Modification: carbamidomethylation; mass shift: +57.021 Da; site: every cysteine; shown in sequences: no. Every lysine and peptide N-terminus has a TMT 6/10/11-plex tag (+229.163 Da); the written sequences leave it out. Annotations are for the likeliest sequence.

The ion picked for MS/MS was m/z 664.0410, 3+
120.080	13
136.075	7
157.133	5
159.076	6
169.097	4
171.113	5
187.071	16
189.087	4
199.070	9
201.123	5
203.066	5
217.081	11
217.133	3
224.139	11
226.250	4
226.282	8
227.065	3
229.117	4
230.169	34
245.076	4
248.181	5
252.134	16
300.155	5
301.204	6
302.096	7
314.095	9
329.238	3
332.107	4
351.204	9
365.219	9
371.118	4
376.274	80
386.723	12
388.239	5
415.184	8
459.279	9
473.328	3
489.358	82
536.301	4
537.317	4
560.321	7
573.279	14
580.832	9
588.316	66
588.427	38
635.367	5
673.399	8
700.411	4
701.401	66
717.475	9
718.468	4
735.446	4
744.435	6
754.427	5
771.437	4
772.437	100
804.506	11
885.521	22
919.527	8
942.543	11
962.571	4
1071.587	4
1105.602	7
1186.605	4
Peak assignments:
y1 +K	376.274
y2 +L	489.358
y3 +V	588.427
y4 +E	717.475
y5 +S	804.506
y6 +N[+0.9840]	919.527
b1 +A	301.204
b2 +S	388.239
b3 +A	459.279
b4 +E	588.316
b5 +L	701.401
b6 +A	772.437
b7 +L	885.521
b8 +G	942.543
b9 +E	1071.587
b10 +N[+0.9840]	1186.605
b6-H2O	754.427
a4	560.321
internal SA	159.076
internal LG	171.113
internal GE	187.071
internal SE-CO	189.087
internal SE-H2O	199.070
internal EV-CO	201.123
internal N[+0.9840]S	203.066
internal SE	217.081
internal EN[+0.9840]-H2O	227.065
internal EV	229.117
internal EN[+0.9840]	245.076
internal LGE	300.155
internal GEN[+0.9840]	302.096
internal EN[+0.9840]S-H2O	314.095
internal EN[+0.9840]S	332.107
internal LGEN[+0.9840]	415.184
cleaved tag	230.169
Proposed sequence: ASAELALGEN[+0.9840]SEVLK
Match confidence: secure, 99%
Close rivals: -
Intensity explained: 78%
Protein's organism: Homo sapiens
Residues whose order the peaks leave open: none

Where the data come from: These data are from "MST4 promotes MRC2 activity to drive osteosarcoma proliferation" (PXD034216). Material from Homo sapiens was analysed. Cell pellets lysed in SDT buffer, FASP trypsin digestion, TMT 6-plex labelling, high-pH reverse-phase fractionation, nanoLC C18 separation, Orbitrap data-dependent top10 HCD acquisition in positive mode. The sample: strain: SaOS-2; material: osteosarcoma cells; tmt mix: MST4 overexpression and empty vector control, three replicates each. Digestion of the proteins employed trypsin. For these measurements the instrument was Orbitrap Fusion and fragmentation was done by HCD.